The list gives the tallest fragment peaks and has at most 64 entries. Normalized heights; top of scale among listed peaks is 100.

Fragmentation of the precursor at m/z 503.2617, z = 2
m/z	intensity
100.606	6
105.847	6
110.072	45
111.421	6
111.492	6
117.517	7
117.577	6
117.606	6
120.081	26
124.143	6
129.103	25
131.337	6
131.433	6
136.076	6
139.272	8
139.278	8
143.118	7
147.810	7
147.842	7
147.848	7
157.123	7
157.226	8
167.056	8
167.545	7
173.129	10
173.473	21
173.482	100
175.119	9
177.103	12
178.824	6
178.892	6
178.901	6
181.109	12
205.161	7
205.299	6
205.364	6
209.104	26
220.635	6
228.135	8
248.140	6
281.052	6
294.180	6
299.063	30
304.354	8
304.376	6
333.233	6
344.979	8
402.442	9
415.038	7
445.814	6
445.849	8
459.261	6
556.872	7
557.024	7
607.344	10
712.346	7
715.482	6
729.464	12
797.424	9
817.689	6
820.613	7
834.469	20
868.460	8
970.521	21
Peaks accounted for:
| m/z | ion |
|---|---|
| 294.18 | y2 |
| 797.42 | y6 |
| 868.46 | y7 |
| 209.10 | b2 |
| 712.35 | b6 |
| 129.10 | y1-H2O |
| 181.11 | a2 |
| 110.07 | immonium H |
| 120.08 | immonium F |
ID: HAIEFNFK - 0.90
Modified residues: none; Molecular formula: C48H68N12O12; Calculated mass: 1004.5080 Da; Mass error: +0.9 ppm; Matched intensity: 23%; Bonds covered: 3 of 7; Order taken from the database: I3-N6, F7-K8

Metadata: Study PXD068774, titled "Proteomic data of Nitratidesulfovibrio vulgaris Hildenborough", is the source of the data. Derived from Nitratidesulfovibrio vulgaris str. Hildenborough. Conditions of this sample: strain: Hildenborough DSM 644; material: whole cell pellet; treatment: no sulfamethoxazole; dose: 0 µM; medium: hydrogen, acetate, sulfate; time: day 31, late stationary phase; extract: tryptic digest of crude extract. Enzymatic digestion was performed using trypsin. The peptide ions were fragmented by HCD; the mass spectrometer was Orbitrap Fusion.